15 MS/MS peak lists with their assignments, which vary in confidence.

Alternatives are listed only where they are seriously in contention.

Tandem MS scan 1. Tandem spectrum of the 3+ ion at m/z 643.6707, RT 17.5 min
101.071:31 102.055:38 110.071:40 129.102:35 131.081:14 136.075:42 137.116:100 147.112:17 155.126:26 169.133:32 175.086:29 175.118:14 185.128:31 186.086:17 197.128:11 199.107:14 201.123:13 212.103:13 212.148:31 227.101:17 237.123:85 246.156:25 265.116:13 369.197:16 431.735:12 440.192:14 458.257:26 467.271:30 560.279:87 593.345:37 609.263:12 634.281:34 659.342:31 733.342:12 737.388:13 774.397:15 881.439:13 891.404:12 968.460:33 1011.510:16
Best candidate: K[Label:13C(6)15N(2)]FSK[Label:13C(6)15N(2)]EEPVSSGPEEAVGK[Label:13C(6)15N(2)]
Conf.: 85%
Close rivals: none in contention
Elemental formula: C65[13C]18H133N15[15N]6O30 | Calculated monoisotopic mass: 1927.9953 Da | Bond coverage: 5 of 17 | Measured neutral mass: 1927.990 Da | Stretches of unproven order: K1-P7, V8-S9, S10-G11, P12-V16
Ions assigned:
101.071 31 unknown
102.055 38 E immonium
110.071 40 unknown
129.102 35 unknown
131.081 14 unknown
136.075 42 unknown
137.116 100 y1-H2O
147.112 17 unknown
155.126 26 y1
169.133 32 unknown
175.086 29 unknown
175.118 14 unknown
185.128 31 unknown
186.086 17 unknown
197.128 11 unknown
199.107 14 unknown
201.123 13 unknown
212.103 13 unknown
212.148 31 y2
227.101 17 unknown
237.123 85 unknown
246.156 25 unknown
265.116 13 unknown
369.197 16 y7^2
431.735 12 b7^2
440.192 14 unknown
458.257 26 unknown
467.271 30 unknown
560.279 87 unknown
593.345 37 unknown
609.263 12 unknown
634.281 34 unknown
659.342 31 unknown
733.342 12 unknown
737.388 13 y7
774.397 15 unknown
881.439 13 y9
891.404 12 unknown
968.460 33 unknown
1011.510 16 unknown

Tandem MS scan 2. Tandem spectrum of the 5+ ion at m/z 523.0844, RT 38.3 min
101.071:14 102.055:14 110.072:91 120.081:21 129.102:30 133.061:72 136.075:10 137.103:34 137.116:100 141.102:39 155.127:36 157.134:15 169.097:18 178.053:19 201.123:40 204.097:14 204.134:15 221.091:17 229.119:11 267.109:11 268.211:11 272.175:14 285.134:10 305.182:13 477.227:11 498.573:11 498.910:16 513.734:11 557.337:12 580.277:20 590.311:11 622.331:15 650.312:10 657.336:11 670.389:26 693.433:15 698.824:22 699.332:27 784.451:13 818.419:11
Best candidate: K[Label:13C(6)15N(2)]QALAEHEDELPEHFK[Label:13C(6)15N(2)]PSQLIK[Label:13C(6)15N(2)]
Conf.: 90%
Close rivals: none in contention
Elemental formula: C98[13C]18H183N25[15N]6O36 | Calculated monoisotopic mass: 2610.3868 Da | Bond coverage: 6 of 21 | Measured neutral mass: 2610.386 Da | Stretches of unproven order: K1-E10, P12-E13, H14-K16, P17-L20
Ions assigned:
101.071 14 Q immonium
102.055 14 E immonium
110.072 91 H immonium
120.081 21 F immonium
129.102 30 unknown
133.061 72 unknown
136.075 10 unknown
137.103 34 unknown
137.116 100 y1-H2O
141.102 39 unknown
155.127 36 y1
157.134 15 unknown
169.097 18 unknown
178.053 19 unknown
201.123 40 unknown
204.097 14 unknown
204.134 15 unknown
221.091 17 unknown
229.119 11 unknown
267.109 11 unknown
268.211 11 y2
272.175 14 unknown
285.134 10 unknown
305.182 13 unknown
477.227 11 unknown
498.573 11 unknown
498.910 16 unknown
513.734 11 unknown
557.337 12 y9^2
580.277 20 b10^2
590.311 11 unknown
622.331 15 unknown
650.312 10 unknown
657.336 11 unknown
670.389 26 y11^2
693.433 15 y6
698.824 22 unknown
699.332 27 unknown
784.451 13 unknown
818.419 11 unknown

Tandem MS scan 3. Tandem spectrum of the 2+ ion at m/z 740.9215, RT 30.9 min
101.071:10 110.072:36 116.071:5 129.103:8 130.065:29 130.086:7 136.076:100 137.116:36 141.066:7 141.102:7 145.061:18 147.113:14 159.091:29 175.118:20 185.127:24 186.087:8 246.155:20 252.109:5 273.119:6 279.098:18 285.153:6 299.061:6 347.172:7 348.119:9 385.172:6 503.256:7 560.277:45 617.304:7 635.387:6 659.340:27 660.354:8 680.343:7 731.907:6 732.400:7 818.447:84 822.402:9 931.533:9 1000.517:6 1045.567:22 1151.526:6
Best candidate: K[Label:13C(6)15N(2)]EGLNLPSQLAHR[Label:13C(6)15N(4)]
Conf.: 70%
Close rivals: none in contention
Measured neutral mass: 1479.828 Da
Ions assigned:
101.071 10 Q immonium
110.072 36 H immonium
116.071 5 unknown
129.103 8 unknown
130.065 29 unknown
130.086 7 unknown
136.076 100 unknown
137.116 36 unknown
141.066 7 unknown
141.102 7 unknown
145.061 18 unknown
147.113 14 unknown
159.091 29 unknown
175.118 20 unknown
185.127 24 y1
186.087 8 unknown
246.155 20 unknown
252.109 5 unknown
273.119 6 unknown
279.098 18 unknown
285.153 6 internal GLN
299.061 6 unknown
347.172 7 unknown
348.119 9 unknown
385.172 6 unknown
503.256 7 unknown
560.277 45 unknown
617.304 7 unknown
635.387 6 unknown
659.340 27 unknown
660.354 8 unknown
680.343 7 unknown
731.907 6 parent-H2O^2
732.400 7 parent-NH3^2
818.447 84 y7
822.402 9 unknown
931.533 9 y8
1000.517 6 unknown
1045.567 22 y9
1151.526 6 unknown

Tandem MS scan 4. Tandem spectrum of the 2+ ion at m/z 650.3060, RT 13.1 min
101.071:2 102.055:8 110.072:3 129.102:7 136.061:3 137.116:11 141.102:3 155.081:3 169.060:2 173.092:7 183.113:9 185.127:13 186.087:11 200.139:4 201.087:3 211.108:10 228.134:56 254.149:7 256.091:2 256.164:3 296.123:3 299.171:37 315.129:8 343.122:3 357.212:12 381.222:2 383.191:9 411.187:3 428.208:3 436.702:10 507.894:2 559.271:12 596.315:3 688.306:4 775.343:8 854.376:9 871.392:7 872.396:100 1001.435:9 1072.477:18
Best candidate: INAEPSESDTAR[Label:13C(6)15N(4)]
Conf.: 99%
Close rivals: none in contention
Elemental formula: C45[13C]6H84N12[15N]4O23 | Calculated monoisotopic mass: 1298.5978 Da | Bond coverage: 9 of 11 | Measured neutral mass: 1298.597 Da | Stretches of unproven order: I1-N2, S8-D9
Ions assigned:
101.071 2 unknown
102.055 8 E immonium
110.072 3 unknown
129.102 7 unknown
136.061 3 unknown
137.116 11 unknown
141.102 3 unknown
155.081 3 internal TA-H2O
169.060 2 unknown
173.092 7 internal TA
183.113 9 unknown
185.127 13 y1
186.087 11 internal NA
200.139 4 a2
201.087 3 internal AE
211.108 10 b2-NH3
228.134 56 b2
254.149 7 unknown
256.091 2 unknown
256.164 3 y2
296.123 3 unknown
299.171 37 b3
315.129 8 internal NAE
343.122 3 unknown
357.212 12 y3
381.222 2 unknown
383.191 9 unknown
411.187 3 b4-NH3
428.208 3 unknown
436.702 10 y8^2
507.894 2 unknown
559.271 12 y5
596.315 3 unknown
688.306 4 y6
775.343 8 y7
854.376 9 unknown
871.392 7 unknown
872.396 100 y8
1001.435 9 y9
1072.477 18 y10

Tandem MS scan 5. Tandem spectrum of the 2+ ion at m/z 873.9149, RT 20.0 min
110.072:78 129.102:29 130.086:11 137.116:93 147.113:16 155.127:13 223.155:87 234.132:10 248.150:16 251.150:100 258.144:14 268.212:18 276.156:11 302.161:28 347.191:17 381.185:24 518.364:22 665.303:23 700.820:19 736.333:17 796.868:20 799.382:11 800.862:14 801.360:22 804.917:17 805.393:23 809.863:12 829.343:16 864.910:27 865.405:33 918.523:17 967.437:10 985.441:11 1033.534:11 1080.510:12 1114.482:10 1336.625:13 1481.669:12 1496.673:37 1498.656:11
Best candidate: HLC[Carbamidomethyl]QQLQAEQAAAEK and a sodium ion in place of a proton (+21.982 Da), position not fixed by the fragments
Conf.: 90%
Close rivals: none in contention
Measured neutral mass: 1745.815 Da
Ions assigned:
110.072 78 H immonium
129.102 29 y1-H2O
130.086 11 y1-NH3
137.116 93 unknown
147.113 16 y1
155.127 13 unknown
223.155 87 a2
234.132 10 unknown
248.150 16 unknown
251.150 100 b2
258.144 14 y2-H2O
268.212 18 unknown
276.156 11 y2
302.161 28 unknown
347.191 17 y3
381.185 24 unknown
518.364 22 unknown
665.303 23 b11^2
700.820 19 b12^2
736.333 17 b13^2
796.868 20 y14-NH3^2
799.382 11 unknown
800.862 14 b14^2
801.360 22 b14^2 iso1
804.917 17 unknown
805.393 23 y14^2
809.863 12 unknown
829.343 16 unknown
864.910 27 parent-H2O^2
865.405 33 parent-NH3^2
918.523 17 unknown
967.437 10 y9
985.441 11 unknown
1033.534 11 unknown
1080.510 12 y10
1114.482 10 unknown
1336.625 13 y12
1481.669 12 unknown
1496.673 37 y13
1498.656 11 unknown

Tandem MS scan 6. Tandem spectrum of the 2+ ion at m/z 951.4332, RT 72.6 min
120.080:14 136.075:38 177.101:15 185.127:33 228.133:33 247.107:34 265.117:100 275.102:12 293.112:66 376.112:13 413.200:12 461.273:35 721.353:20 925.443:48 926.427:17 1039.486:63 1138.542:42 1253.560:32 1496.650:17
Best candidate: EYLNEDVNGFMEYLR[Label:13C(6)15N(4)]
Conf.: 99%
Close rivals: none in contention
Elemental formula: C78[13C]6H122N16[15N]4O28S | Calculated monoisotopic mass: 1900.8541 Da | Bond coverage: 7 of 14 | Measured neutral mass: 1900.852 Da | Stretches of unproven order: E1-Y2, N4-V7, G9-F10, M11-E12, Y13-L14
Ions assigned:
120.080 14 F immonium
136.075 38 Y immonium
177.101 15 unknown
185.127 33 y1
228.133 33 internal LN
247.107 34 unknown
265.117 100 a2
275.102 12 b2-H2O
293.112 66 b2
376.112 13 unknown
413.200 12 unknown
461.273 35 y3
721.353 20 y5
925.443 48 y7
926.427 17 unknown
1039.486 63 y8
1138.542 42 unknown
1253.560 32 unknown
1496.650 17 y12

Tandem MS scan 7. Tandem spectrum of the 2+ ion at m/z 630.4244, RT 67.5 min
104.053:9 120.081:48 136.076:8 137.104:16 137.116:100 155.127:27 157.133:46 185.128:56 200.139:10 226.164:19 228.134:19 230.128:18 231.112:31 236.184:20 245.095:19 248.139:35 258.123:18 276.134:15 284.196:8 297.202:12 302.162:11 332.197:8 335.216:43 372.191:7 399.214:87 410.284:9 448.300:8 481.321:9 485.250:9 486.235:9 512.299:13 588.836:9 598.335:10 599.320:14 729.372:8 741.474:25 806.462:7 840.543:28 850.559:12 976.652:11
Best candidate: AIVK[Label:13C(6)15N(2)]VFLALAAK[Label:13C(6)15N(2)]
Conf.: 99%
Close rivals: none in contention
Elemental formula: C49[13C]12H106N10[15N]4O13 | Calculated monoisotopic mass: 1258.8348 Da | Bond coverage: 9 of 11 | Measured neutral mass: 1258.834 Da | Stretches of unproven order: A1-I2, F6-L7
Ions assigned:
104.053 9 unknown
120.081 48 F immonium
136.076 8 unknown
137.104 16 unknown
137.116 100 y1-H2O
155.127 27 y1
157.133 46 a2
185.128 56 b2
200.139 10 unknown
226.164 19 y2
228.134 19 unknown
230.128 18 unknown
231.112 31 unknown
236.184 20 unknown
245.095 19 unknown
248.139 35 unknown
258.123 18 unknown
276.134 15 unknown
284.196 8 b3
297.202 12 y3
302.162 11 unknown
332.197 8 internal FLA
335.216 43 unknown
372.191 7 unknown
399.214 87 unknown
410.284 9 y4
448.300 8 unknown
481.321 9 y5
485.250 9 unknown
486.235 9 unknown
512.299 13 unknown
588.836 9 unknown
598.335 10 unknown
599.320 14 unknown
729.372 8 unknown
741.474 25 y7
806.462 7 unknown
840.543 28 y8
850.559 12 b8
976.652 11 y9

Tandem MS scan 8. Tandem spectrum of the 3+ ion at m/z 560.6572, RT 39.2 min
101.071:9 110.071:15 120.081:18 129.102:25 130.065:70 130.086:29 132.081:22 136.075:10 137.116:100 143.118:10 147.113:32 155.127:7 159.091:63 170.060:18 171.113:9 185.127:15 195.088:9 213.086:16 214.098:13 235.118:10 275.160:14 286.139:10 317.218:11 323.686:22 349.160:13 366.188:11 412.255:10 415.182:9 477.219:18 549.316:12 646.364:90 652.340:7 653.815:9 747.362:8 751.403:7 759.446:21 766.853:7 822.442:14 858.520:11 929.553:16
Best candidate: TK[Label:13C(6)15N(2)]DGLEVAVLPHNIR[Label:13C(6)15N(4)]
Conf.: 99%
Close rivals: none in contention
Elemental formula: C61[13C]12H124N16[15N]6O22 | Calculated monoisotopic mass: 1678.9485 Da | Bond coverage: 8 of 14 | Measured neutral mass: 1678.950 Da | Stretches of unproven order: T1-E6, N13-I14
Ions assigned:
101.071 9 unknown
110.071 15 H immonium
120.081 18 unknown
129.102 25 unknown
130.065 70 unknown
130.086 29 unknown
132.081 22 unknown
136.075 10 unknown
137.116 100 unknown
143.118 10 unknown
147.113 32 unknown
155.127 7 unknown
159.091 63 unknown
170.060 18 unknown
171.113 9 unknown
185.127 15 y1
195.088 9 unknown
213.086 16 unknown
214.098 13 unknown
235.118 10 unknown
275.160 14 y4^2
286.139 10 internal DGL
317.218 11 unknown
323.686 22 y5^2
349.160 13 internal PHN
366.188 11 unknown
412.255 10 y3
415.182 9 internal DGLE
477.219 18 unknown
549.316 12 y4
646.364 90 y5
652.340 7 b6
653.815 9 unknown
747.362 8 unknown
751.403 7 b7
759.446 21 y6
766.853 7 unknown
822.442 14 b8
858.520 11 y7
929.553 16 y8

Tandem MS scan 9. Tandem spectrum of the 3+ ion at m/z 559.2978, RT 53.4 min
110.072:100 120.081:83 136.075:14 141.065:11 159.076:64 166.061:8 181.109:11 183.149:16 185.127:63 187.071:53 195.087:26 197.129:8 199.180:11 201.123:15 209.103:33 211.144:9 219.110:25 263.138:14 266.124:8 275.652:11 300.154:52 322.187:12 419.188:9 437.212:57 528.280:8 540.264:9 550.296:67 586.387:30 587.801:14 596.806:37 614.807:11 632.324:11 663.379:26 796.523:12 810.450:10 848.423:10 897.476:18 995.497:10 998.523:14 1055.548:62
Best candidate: DALLAHGTSFLLHDR[Label:13C(6)15N(4)]
Conf.: 99%
Close rivals: none in contention
Elemental formula: C68[13C]6H116N18[15N]4O22 | Calculated monoisotopic mass: 1674.8717 Da | Bond coverage: 12 of 14 | Measured neutral mass: 1674.872 Da | Stretches of unproven order: D1-A2, H13-D14
Ions assigned:
110.072 100 H immonium
120.081 83 F immonium
136.075 14 unknown
141.065 11 unknown
159.076 64 a2
166.061 8 unknown
181.109 11 internal AH-CO
183.149 16 unknown
185.127 63 y1
187.071 53 b2
195.087 26 internal HG
197.129 8 unknown
199.180 11 unknown
201.123 15 unknown
209.103 33 internal AH
211.144 9 unknown
219.110 25 y3^2
263.138 14 unknown
266.124 8 internal AHG
275.652 11 y4^2
300.154 52 b3
322.187 12 internal LAH
419.188 9 unknown
437.212 57 y3
528.280 8 y9^2
540.264 9 unknown
550.296 67 y4
586.387 30 unknown
587.801 14 y10-H2O^2
596.806 37 y10^2
614.807 11 unknown
632.324 11 y11^2
663.379 26 y5
796.523 12 unknown
810.450 10 y6
848.423 10 b9-H2O
897.476 18 y7
995.497 10 b10-H2O
998.523 14 y8
1055.548 62 y9

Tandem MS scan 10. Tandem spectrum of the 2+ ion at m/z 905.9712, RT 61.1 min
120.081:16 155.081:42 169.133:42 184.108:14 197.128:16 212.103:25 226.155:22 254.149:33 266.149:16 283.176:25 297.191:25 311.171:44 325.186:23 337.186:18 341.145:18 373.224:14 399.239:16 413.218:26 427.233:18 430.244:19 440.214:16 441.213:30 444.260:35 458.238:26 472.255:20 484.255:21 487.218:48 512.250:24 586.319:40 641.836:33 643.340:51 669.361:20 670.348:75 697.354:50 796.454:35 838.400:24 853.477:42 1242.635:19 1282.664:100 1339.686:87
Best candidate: GPVFAPPYEPLPE[Carbamidomethyl]NVK
Conf.: 20%
Close rivals: GPVFAPPYE[Carbamidomethyl]PLPENVK - 15%
Measured neutral mass: 1809.928 Da
Ions assigned (first sequence):
120.081 16 F immonium
155.081 42 b2
169.133 42 unknown
184.108 14 unknown
197.128 16 unknown
212.103 25 unknown
226.155 22 a3
254.149 33 b3
266.149 16 internal APP
283.176 25 unknown
297.191 25 unknown
311.171 44 unknown
325.186 23 unknown
337.186 18 unknown
341.145 18 unknown
373.224 14 unknown
399.239 16 unknown
413.218 26 internal FAPP
427.233 18 unknown
430.244 19 unknown
440.214 16 unknown
441.213 30 unknown
444.260 35 a5
458.238 26 unknown
472.255 20 b5
484.255 21 unknown
487.218 48 internal PPYE
512.250 24 unknown
586.319 40 unknown
641.836 33 unknown
643.340 51 y5
669.361 20 unknown
670.348 75 y11^2
697.354 50 y12-NH3^2
796.454 35 unknown
838.400 24 unknown
853.477 42 y7
1242.635 19 y10
1282.664 100 unknown
1339.686 87 y11

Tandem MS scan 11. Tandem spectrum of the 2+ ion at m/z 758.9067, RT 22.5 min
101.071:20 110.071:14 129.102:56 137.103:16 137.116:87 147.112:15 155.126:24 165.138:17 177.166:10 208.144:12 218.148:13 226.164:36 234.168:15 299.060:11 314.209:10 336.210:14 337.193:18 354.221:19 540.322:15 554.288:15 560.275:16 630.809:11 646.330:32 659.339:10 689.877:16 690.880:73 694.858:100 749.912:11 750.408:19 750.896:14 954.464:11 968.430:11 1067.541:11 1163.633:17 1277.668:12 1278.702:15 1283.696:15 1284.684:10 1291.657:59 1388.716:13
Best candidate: KPPLLNNADSVQAK with a sodium ion in place of a proton (+21.982 Da); the site is not settled
Conf.: 40%
Close rivals: none in contention
Measured neutral mass: 1515.799 Da
Ions assigned:
101.071 20 Q immonium
110.071 14 unknown
129.102 56 y1-H2O
137.103 16 unknown
137.116 87 unknown
147.112 15 y1
155.126 24 unknown
165.138 17 unknown
177.166 10 unknown
208.144 12 b2-H2O
218.148 13 y2
226.164 36 unknown
234.168 15 unknown
299.060 11 unknown
314.209 10 unknown
336.210 14 unknown
337.193 18 unknown
354.221 19 unknown
540.322 15 unknown
554.288 15 unknown
560.275 16 unknown
630.809 11 unknown
646.330 32 y12^2
659.339 10 unknown
689.877 16 unknown
690.880 73 unknown
694.858 100 y13^2
749.912 11 parent-H2O^2
750.408 19 parent-H2O^2 iso1
750.896 14 unknown
954.464 11 unknown
968.430 11 y9
1067.541 11 unknown
1163.633 17 unknown
1277.668 12 unknown
1278.702 15 unknown
1283.696 15 unknown
1284.684 10 unknown
1291.657 59 y12
1388.716 13 y13

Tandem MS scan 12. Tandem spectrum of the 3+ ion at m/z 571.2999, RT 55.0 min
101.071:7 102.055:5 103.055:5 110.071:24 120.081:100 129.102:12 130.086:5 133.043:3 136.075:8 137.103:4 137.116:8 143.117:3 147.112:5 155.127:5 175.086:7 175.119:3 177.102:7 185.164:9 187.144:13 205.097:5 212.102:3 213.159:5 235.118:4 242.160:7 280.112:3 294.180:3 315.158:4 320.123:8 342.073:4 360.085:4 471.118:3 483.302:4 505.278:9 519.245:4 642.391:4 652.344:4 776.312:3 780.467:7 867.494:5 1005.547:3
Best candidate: FGDFLQHSPSILQSK[Label:13C(6)15N(2)]
Conf.: 99%
Close rivals: none in contention
Elemental formula: C72[13C]6H118N18[15N]2O23 | Calculated monoisotopic mass: 1710.8821 Da | Bond coverage: 7 of 14 | Measured neutral mass: 1710.878 Da | Stretches of unproven order: F1-G2, F4-H7, P9-I11, L12-Q13
Ions assigned:
101.071 7 Q immonium
102.055 5 unknown
103.055 5 unknown
110.071 24 H immonium
120.081 100 F immonium
129.102 12 unknown
130.086 5 unknown
133.043 3 unknown
136.075 8 unknown
137.103 4 unknown
137.116 8 y1-H2O
143.117 3 unknown
147.112 5 unknown
155.127 5 y1
175.086 7 unknown
175.119 3 unknown
177.102 7 a2
185.164 9 unknown
187.144 13 unknown
205.097 5 b2
212.102 3 unknown
213.159 5 unknown
235.118 4 unknown
242.160 7 y2
280.112 3 unknown
294.180 3 unknown
315.158 4 unknown
320.123 8 b3
342.073 4 unknown
360.085 4 unknown
471.118 3 unknown
483.302 4 y4
505.278 9 unknown
519.245 4 unknown
642.391 4 unknown
652.344 4 unknown
776.312 3 unknown
780.467 7 y7
867.494 5 y8
1005.547 3 unknown

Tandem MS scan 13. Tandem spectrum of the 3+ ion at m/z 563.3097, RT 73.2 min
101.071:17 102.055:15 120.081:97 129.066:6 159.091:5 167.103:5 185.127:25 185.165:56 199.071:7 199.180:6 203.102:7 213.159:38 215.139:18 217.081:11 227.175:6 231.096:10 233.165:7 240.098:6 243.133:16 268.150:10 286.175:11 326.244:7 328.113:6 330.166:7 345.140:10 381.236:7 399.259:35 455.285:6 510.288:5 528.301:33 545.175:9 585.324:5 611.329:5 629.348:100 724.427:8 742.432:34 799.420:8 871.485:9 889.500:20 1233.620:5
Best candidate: VLLESEQFLTELTR[Label:13C(6)15N(4)]
Conf.: 99%
Close rivals: none in contention
Elemental formula: C69[13C]6H124N14[15N]4O25 | Calculated monoisotopic mass: 1686.9068 Da | Bond coverage: 10 of 13 | Measured neutral mass: 1686.907 Da | Stretches of unproven order: V1-L2, S5-Q7
Ions assigned:
101.071 17 Q immonium
102.055 15 E immonium
120.081 97 F immonium
129.066 6 unknown
159.091 5 unknown
167.103 5 unknown
185.127 25 y1
185.165 56 a2
199.071 7 internal ES-H2O
199.180 6 internal LL-CO
203.102 7 internal TE-CO
213.159 38 b2
215.139 18 internal LT
217.081 11 internal ES
227.175 6 internal LL
231.096 10 internal TE
233.165 7 unknown
240.098 6 unknown
243.133 16 internal LE
268.150 10 unknown
286.175 11 y2
326.244 7 b3
328.113 6 unknown
330.166 7 internal LES
345.140 10 internal SEQ
381.236 7 unknown
399.259 35 y3
455.285 6 b4
510.288 5 y4-H2O
528.301 33 y4
545.175 9 unknown
585.324 5 unknown
611.329 5 unknown
629.348 100 y5
724.427 8 y6-H2O
742.432 34 y6
799.420 8 b7
871.485 9 y7-H2O
889.500 20 y7
1233.620 5 unknown

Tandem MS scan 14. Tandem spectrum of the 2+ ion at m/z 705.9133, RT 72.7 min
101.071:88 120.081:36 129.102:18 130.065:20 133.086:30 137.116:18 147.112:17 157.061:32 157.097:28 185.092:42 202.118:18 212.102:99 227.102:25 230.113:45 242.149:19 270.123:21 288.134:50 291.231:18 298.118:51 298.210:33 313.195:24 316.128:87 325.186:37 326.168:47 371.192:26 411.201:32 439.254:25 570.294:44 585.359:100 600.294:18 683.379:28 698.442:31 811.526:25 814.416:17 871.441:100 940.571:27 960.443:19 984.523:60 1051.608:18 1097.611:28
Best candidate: [Carbamidomethyl]-ATLQEILPEVLK
Conf.: 70%
Close rivals: none in contention
Measured neutral mass: 1409.812 Da
Ions assigned:
101.071 88 a1
120.081 36 unknown
129.102 18 y1-H2O
130.065 20 unknown
133.086 30 unknown
137.116 18 unknown
147.112 17 y1
157.061 32 unknown
157.097 28 unknown
185.092 42 unknown
202.118 18 a2
212.102 99 b2-H2O
227.102 25 unknown
230.113 45 b2
242.149 19 unknown
270.123 21 unknown
288.134 50 unknown
291.231 18 unknown
298.118 51 unknown
298.210 33 unknown
313.195 24 unknown
316.128 87 unknown
325.186 37 b3-H2O
326.168 47 internal PEV
371.192 26 internal LQE
411.201 32 unknown
439.254 25 internal LPEV
570.294 44 unknown
585.359 100 y5
600.294 18 b5
683.379 28 unknown
698.442 31 y6
811.526 25 y7
814.416 17 unknown
871.441 100 unknown
940.571 27 y8
960.443 19 unknown
984.523 60 unknown
1051.608 18 y9-NH3
1097.611 28 unknown

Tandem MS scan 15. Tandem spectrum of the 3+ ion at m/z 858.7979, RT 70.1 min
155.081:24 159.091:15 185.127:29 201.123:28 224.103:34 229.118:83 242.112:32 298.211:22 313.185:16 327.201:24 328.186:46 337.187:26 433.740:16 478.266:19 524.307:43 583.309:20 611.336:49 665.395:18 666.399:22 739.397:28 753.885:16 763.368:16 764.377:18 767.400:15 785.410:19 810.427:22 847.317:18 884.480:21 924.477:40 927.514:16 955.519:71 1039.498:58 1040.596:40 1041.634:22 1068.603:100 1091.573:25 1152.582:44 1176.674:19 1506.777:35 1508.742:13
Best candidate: GR[Label:13C(6)15N(4)]PYTLSVALPGSILDNAQSPELR[Label:13C(6)15N(4)]
Conf.: 99%
Close rivals: none in contention
Elemental formula: C100[13C]12H184N24[15N]8O36 | Calculated monoisotopic mass: 2573.3716 Da | Bond coverage: 13 of 23 | Measured neutral mass: 2573.372 Da | Stretches of unproven order: G1-S7, P11-I14, P21-E22
Ions assigned:
155.081 24 internal PG
159.091 15 unknown
185.127 29 y1
201.123 28 internal LS
224.103 34 internal PGS-H2O
229.118 83 internal LD
242.112 32 internal PGS
298.211 22 y2
313.185 16 unknown
327.201 24 unknown
328.186 46 unknown
337.187 26 unknown
433.740 16 b8-H2O^2
478.266 19 b9^2
524.307 43 y4
583.309 20 internal PGSILD
611.336 49 y5
665.395 18 unknown
666.399 22 unknown
739.397 28 y6
753.885 16 y14^2
763.368 16 unknown
764.377 18 unknown
767.400 15 b7-H2O
785.410 19 b7
810.427 22 y7
847.317 18 unknown
884.480 21 b8
924.477 40 y8
927.514 16 unknown
955.519 71 b9
1039.498 58 y9
1040.596 40 unknown
1041.634 22 unknown
1068.603 100 b10
1091.573 25 unknown
1152.582 44 y10
1176.674 19 unknown
1506.777 35 y14
1508.742 13 unknown

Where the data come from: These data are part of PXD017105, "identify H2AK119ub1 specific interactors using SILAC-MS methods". The sample was prepared from Homo sapiens. Protease: trypsin. How were the spectra acquired? On Q Exactive, using HCD.